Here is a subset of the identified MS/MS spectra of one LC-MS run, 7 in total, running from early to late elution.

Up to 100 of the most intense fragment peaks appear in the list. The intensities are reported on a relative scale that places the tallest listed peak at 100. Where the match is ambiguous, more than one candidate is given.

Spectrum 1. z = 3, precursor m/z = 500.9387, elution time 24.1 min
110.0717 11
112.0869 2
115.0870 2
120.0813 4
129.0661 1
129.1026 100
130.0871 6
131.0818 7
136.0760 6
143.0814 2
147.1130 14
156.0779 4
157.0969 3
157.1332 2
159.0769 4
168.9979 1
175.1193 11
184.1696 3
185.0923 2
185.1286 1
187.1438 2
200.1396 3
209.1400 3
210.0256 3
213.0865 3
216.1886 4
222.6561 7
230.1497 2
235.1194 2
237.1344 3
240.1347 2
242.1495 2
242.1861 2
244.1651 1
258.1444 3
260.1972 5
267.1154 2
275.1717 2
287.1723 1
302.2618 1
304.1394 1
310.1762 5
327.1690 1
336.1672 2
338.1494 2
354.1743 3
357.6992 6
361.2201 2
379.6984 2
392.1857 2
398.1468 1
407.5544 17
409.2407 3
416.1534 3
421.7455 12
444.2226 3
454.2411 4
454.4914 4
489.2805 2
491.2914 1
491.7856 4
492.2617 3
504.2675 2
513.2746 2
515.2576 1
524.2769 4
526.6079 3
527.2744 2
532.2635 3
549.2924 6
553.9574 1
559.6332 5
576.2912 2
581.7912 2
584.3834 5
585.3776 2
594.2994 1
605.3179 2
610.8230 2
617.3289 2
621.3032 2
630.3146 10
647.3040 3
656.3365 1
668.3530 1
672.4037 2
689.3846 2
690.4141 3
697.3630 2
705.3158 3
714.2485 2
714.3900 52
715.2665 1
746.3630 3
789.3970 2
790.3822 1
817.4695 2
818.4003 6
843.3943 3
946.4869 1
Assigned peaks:
175.1193 y1
705.3158 y6
818.4003 y7
946.4869 y8
524.2769 y9^2
581.7912 y10^2
630.3146 y11^2
242.1861 b2
621.3032 y11-H2O^2
112.0869 imm(R-NH3)
Best match: LKPDTKLDNTAER
Match probability: 90%
Could also be: none
Formula: C63H109N19O23; Residues whose order the peaks leave open: L1-K2, D8-E12

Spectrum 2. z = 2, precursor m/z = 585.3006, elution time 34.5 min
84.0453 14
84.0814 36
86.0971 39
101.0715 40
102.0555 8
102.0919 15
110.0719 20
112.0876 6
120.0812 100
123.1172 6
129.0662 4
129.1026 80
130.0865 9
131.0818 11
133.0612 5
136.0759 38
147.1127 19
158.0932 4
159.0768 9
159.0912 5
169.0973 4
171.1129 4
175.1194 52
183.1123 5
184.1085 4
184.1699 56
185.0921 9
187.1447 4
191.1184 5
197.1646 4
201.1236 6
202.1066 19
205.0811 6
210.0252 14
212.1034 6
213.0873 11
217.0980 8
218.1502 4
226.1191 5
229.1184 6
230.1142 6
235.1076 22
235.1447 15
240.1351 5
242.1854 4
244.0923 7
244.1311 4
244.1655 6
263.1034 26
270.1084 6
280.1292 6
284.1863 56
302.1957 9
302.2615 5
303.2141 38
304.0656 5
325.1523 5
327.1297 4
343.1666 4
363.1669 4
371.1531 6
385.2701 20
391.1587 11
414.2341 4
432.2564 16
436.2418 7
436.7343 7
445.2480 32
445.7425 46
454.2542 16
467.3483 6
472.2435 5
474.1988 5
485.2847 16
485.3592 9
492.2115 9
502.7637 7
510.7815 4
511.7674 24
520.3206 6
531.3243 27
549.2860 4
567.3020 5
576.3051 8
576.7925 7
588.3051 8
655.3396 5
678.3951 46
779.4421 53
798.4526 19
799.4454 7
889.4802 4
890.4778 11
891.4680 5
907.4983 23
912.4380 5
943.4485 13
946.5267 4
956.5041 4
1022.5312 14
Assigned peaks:
175.1194 y1
303.2141 y2
432.2564 y3
531.3243 y4
678.3951 y5
779.4421 y6
907.4983 y7
454.2542 y7^2
1022.5312 y8
511.7674 y8^2
263.1034 b2
391.1587 b3
492.2115 b4
158.0932 y1-NH3
890.4778 y7-NH3
445.2480 y7-H2O^2
445.7425 y7-NH3^2
502.7637 y8-H2O^2
474.1988 b4-H2O
235.1076 a2
363.1669 a3
576.7925 p-NH3^2
201.1236 VE-CO internal
212.1034 QT-H2O internal
229.1184 VE internal
230.1142 QT internal
244.0923 DQ internal
84.0453 imm(E-H2O)
84.0814 imm(K-NH3)
101.0715 imm(Q)
102.0555 imm(E)
112.0876 imm(R-NH3)
120.0812 imm(F)
Best match: FDQTFVEKR
Match probability: 99%
Could also be: none
Formula: C53H80N14O16; Residues whose order the peaks leave open: none

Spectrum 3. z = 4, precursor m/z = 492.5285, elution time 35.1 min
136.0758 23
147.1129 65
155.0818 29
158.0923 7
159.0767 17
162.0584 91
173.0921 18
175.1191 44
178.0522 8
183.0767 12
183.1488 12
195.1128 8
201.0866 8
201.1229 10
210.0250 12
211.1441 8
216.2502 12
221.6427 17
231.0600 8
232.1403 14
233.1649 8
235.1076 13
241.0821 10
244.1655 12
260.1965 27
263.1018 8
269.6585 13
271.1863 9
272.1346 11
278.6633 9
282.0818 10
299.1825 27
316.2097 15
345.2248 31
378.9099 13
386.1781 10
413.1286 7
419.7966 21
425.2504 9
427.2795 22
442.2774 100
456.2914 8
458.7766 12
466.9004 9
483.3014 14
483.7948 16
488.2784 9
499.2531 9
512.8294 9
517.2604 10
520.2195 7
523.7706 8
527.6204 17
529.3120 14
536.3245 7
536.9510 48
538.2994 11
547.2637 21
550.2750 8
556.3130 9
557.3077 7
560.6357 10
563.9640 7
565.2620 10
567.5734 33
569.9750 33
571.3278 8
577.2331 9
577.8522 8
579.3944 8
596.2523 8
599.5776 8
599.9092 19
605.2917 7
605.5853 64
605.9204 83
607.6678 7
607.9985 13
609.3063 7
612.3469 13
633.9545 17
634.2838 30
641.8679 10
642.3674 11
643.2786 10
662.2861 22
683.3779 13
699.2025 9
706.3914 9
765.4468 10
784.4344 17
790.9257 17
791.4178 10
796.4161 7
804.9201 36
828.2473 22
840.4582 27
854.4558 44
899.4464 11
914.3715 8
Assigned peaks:
147.1129 y1
260.1965 y2
419.7966 y7^2
512.8294 y9^2
641.8679 y11^2
706.3914 y12^2
299.1825 b3
427.2795 b4
556.3130 b5
278.6633 b5^2
565.2620 b10^2
466.9004 b12^3
499.2531 b13^3
804.9201 b14^2
536.9510 b14^3
854.4558 b15^2
569.9750 b15^3
607.6678 b16^3
269.6585 b5-H2O^2
796.4161 b14-NH3^2
271.1863 a3
488.2784 p-NH3^4
607.9985 b16^3 isotope
642.3674 y11^2 isotope
Best match: RAAKEEEEGEIRPLVLK
Match probability: 99%
Could also be: none
Formula: C85H147N25O28; Residues whose order the peaks leave open: R1-A3, G9-E10, I11-R12

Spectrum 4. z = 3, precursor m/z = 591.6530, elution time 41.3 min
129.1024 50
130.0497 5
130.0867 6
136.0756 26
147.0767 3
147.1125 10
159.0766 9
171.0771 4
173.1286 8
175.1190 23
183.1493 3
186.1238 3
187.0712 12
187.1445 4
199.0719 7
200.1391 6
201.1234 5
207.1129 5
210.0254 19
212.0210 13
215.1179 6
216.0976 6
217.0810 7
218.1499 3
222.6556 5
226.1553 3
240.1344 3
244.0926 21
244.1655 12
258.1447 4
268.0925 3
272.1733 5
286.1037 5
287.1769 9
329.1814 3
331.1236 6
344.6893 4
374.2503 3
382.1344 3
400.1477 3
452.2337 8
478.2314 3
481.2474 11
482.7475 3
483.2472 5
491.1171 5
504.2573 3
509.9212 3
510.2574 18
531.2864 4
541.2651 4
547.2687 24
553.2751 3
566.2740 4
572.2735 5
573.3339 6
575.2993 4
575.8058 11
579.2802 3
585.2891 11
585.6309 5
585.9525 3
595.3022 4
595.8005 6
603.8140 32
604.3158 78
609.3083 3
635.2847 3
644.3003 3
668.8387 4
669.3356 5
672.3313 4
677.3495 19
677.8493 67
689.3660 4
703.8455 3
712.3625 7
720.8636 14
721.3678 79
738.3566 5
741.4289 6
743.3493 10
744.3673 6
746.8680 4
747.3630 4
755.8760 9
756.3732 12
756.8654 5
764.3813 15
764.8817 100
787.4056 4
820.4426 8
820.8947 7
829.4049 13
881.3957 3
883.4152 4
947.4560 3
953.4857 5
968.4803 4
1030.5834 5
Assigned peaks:
147.1125 y1
244.1655 y2
820.4426 y7
1030.5834 y9
787.4056 y14^2
200.1391 b2
329.1814 b3
743.3493 b7
953.4857 b9
129.1024 y1-H2O
130.0867 y1-NH3
226.1553 y2-H2O
136.0756 imm(Y)
Best match: AKEEGDLPLVGYKEPK
Match probability: 90%
Could also be: none
Formula: C80H129N19O26; Residues whose order the peaks leave open: A1-K2, E4-L7, P8-L9, V10-E14

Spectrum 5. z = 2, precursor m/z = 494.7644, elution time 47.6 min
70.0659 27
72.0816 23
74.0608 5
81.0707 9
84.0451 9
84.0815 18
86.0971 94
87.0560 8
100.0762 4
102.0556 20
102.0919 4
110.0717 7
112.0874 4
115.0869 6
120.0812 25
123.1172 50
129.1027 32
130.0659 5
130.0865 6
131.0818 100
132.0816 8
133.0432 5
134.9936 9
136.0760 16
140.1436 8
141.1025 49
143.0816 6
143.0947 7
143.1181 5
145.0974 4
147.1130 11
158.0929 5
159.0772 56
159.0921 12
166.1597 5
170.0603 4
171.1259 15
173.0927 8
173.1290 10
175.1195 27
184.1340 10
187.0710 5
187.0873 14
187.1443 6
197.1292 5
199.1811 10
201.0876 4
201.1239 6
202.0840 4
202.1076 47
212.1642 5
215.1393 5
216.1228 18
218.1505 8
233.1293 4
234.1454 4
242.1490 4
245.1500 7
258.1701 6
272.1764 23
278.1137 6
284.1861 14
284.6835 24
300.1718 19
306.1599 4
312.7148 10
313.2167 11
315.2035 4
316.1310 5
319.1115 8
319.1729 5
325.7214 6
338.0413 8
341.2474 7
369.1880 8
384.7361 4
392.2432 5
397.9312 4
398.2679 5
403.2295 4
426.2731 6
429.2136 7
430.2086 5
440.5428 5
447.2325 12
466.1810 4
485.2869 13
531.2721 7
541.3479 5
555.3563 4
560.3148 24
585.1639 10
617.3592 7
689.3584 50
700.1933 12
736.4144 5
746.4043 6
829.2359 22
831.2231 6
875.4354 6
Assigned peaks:
175.1195 y1
319.1729 y3
447.2325 y4
560.3148 y5
689.3584 y6
875.4354 y7
300.1718 b2
429.2136 b3
158.0929 y1-NH3
430.2086 y4-NH3
272.1764 a2
84.0451 imm(E-H2O)
86.0971 imm(L/I)
102.0556 imm(E)
112.0874 imm(R-NH3)
159.0921 imm(W)
Best match: LWEIQSGR
Match probability: 99%
Could also be: none
Formula: C44H69N13O13; Residues whose order the peaks leave open: S6-G7

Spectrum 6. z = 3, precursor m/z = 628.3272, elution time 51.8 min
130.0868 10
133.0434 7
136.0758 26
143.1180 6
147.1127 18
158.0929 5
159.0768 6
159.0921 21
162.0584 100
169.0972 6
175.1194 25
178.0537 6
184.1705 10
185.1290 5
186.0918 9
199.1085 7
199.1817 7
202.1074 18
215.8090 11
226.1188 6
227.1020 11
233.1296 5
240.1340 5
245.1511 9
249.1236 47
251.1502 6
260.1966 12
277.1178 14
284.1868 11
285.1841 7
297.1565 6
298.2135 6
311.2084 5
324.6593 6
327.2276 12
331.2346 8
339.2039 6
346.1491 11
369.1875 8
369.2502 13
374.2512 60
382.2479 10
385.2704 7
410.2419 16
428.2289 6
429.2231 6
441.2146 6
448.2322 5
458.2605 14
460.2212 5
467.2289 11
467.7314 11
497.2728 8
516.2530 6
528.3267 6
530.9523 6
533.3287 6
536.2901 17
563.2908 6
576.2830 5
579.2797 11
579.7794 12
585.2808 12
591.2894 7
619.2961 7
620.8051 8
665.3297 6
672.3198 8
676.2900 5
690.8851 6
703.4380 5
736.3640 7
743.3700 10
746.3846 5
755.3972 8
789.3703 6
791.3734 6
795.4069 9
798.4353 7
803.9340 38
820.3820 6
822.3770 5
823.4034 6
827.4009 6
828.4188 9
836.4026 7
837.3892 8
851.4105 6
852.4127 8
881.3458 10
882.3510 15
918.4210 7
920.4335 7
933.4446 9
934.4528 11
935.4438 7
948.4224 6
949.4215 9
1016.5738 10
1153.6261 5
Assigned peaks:
147.1127 y1
260.1966 y2
331.2346 y3
533.3287 y5
703.4380 y7
1016.5738 y11
1153.6261 y12
690.8851 y14^2
755.3972 y15^2
803.9340 y16^2
536.2901 y16^3
277.1178 b2
130.0868 y1-NH3
795.4069 y16-NH3^2
249.1236 a2
Best match: FEPEINHGANAGLTTALK
Match probability: 99%
Could also be: none
Formula: C83H131N23O27; Residues whose order the peaks leave open: F1-E2, I5-N6, G8-A11, G12-L13

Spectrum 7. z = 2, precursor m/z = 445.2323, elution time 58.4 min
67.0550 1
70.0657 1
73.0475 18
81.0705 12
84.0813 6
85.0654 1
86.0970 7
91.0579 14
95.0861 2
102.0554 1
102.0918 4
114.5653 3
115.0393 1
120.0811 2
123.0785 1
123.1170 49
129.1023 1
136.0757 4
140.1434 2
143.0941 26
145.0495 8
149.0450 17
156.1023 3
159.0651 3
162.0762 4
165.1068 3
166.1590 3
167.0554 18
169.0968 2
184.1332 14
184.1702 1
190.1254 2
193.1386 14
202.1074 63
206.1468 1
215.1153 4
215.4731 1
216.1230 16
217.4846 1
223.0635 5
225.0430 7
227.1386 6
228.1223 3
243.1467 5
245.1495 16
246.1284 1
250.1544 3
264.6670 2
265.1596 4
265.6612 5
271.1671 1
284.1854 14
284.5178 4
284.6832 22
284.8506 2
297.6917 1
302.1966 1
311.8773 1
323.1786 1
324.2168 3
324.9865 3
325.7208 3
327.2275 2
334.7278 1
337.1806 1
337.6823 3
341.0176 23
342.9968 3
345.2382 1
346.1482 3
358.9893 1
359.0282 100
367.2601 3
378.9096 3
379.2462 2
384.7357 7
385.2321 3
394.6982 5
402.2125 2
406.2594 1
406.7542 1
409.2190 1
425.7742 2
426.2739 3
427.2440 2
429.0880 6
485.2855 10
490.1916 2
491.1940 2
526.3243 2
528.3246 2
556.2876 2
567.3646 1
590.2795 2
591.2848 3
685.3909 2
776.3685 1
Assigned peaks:
409.2190 y3
556.2876 y4
776.3685 y6
86.0970 imm(L/I)
120.0811 imm(F)
136.0757 imm(Y)
Best match: LGYFFSR
Match probability: 90%
Could also be: none
Formula: C44H60N10O10; Residues whose order the peaks leave open: G2-Y3, F5-R7

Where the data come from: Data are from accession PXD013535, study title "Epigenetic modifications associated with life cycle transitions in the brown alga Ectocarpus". Organism: Ectocarpus siliculosus. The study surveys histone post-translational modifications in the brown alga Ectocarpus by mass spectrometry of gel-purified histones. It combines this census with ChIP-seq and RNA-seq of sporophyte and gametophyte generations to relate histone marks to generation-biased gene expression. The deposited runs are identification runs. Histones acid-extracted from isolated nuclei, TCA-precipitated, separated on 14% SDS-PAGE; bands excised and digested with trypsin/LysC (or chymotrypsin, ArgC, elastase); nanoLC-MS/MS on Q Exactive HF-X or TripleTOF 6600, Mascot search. The sample: strain: Ec32; material: histones from isolated nuclei; extract: acid-extracted histones, SDS-PAGE gel band, protease digest. Protease for the digest: trypsin. Instrument = Q Exactive HF-X; fragmentation = HCD.